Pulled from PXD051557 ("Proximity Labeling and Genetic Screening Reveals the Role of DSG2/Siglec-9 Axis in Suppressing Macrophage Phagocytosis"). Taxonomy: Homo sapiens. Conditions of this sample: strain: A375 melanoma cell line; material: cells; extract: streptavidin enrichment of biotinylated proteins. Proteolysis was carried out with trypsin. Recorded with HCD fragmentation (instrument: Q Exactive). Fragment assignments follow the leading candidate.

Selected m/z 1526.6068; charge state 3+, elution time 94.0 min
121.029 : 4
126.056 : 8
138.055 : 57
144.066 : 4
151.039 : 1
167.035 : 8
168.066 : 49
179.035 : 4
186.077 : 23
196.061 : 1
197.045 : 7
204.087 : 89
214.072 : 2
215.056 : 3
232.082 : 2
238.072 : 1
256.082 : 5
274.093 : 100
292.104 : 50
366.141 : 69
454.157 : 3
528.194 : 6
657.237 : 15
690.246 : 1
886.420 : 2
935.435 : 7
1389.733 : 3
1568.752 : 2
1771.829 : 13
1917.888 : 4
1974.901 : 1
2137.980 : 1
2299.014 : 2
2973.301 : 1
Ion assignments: none made
Match: no reliable match
Measured neutral mass: 4576.799 Da